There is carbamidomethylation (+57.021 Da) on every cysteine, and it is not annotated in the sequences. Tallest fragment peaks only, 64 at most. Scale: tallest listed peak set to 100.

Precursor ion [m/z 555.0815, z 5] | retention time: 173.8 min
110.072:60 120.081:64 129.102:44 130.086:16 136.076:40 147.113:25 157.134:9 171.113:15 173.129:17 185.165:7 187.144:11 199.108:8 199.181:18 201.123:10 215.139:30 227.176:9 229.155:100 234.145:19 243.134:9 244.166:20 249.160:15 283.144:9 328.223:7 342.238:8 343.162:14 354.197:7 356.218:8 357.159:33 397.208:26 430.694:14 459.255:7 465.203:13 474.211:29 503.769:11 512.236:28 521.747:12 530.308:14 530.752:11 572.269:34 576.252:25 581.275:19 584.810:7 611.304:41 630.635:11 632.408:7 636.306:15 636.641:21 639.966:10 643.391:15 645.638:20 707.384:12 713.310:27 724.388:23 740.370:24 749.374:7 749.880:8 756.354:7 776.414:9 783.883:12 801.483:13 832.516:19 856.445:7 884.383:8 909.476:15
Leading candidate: [Carbamyl]-DRFNHFSLTLNTNHGHILVDYSK
P(correct): 99%
Mods: carbamylation on the N-terminus | Formula: C123H183N37O37 | Theoretical neutral mass: 2770.3576 Da | Explained intensity: 65% | Protein match: Glucose-6-phosphate isomerase (GPI, P06744)
Labelled peaks: 110.07 is imm. H; 120.08 is imm. F; 129.10 is y1-H2O+; 130.09 is y1-NH3+; 136.08 is imm. Y; 147.11 is y1+; 173.13 is int(SL-CO); 187.14 is int(LT-CO); 199.11 is y3++; 199.18 is int(IL-CO); 201.12 is int(SL); 215.14 is int(LT); 227.18 is int(IL); 234.15 is y2+; 328.22 is int(LTL); 357.16 is b5++; 397.21 is y3+; 430.69 is b6++; 465.20 is b7-H2O++; 474.21 is b7++; 512.24 is y4+; 521.75 is b8-H2O++; 530.75 is b8++; 572.27 is b9-H2O++; 576.25 is b4+; 581.28 is b9++; 584.81 is y10++; 611.30 is y5+; 645.64 is b16+++; 713.31 is b5+; 724.39 is y6+; 740.37 is y13-H2O++; 749.37 is y13++; 749.88 is y13++ M+1; 856.45 is y15++

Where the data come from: Organism of origin: Homo sapiens. Experimental condition: material: cell line; strain: SNU119. Proteins were proteolysed with trypsin. Acquired with HCD fragmentation.